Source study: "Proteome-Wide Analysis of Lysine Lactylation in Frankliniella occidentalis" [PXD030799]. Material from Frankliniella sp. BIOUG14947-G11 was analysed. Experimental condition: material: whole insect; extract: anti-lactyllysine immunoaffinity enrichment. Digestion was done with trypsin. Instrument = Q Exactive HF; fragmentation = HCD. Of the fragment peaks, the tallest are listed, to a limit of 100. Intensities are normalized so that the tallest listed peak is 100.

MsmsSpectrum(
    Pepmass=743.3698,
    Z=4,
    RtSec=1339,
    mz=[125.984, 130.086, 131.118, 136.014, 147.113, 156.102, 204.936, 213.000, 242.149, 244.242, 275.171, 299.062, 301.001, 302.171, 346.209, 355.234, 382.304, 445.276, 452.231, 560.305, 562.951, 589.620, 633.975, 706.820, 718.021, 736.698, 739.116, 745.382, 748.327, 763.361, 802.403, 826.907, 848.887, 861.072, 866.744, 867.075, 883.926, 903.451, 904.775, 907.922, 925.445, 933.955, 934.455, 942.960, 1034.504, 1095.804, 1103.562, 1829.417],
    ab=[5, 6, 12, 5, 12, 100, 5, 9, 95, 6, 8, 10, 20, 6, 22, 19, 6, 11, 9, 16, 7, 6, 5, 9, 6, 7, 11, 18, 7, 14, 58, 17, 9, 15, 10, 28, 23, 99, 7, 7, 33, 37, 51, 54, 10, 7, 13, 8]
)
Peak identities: [(147.113, "y1"), (275.171, "y2"), (346.209, "y3"), (445.276, "y4"), (560.305, "y5"), (745.382, "y7"), (802.403, "y8"), (903.451, "y9"), (452.231, "y9^2+"), (1103.562, "y10"), (242.149, "b2"), (355.234, "b3"), (826.907, "b14^2+"), (883.926, "b15^2+"), (589.620, "b15^3+"), (934.455, "b16^2+"), (1034.504, "b17^2+"), (130.086, "y1-NH3"), (925.445, "b16-H2O^2+"), (739.116, "prec-NH3^4+"), (302.171, "int TK[+72.0211]")]
Possible peptides:
#1 LQIPNHNVHHGNYQNTK[+72.0211]TGGQDVAQK (90%)
Modified residues: lactylation on K17
Monoisotopic mass: 2969.4492 Da
Precursor mass error: +0.3 ppm
Cleavages seen: 13 of 25
Measured neutral mass: 2969.450 Da
Specificity: one end was not made by the enzyme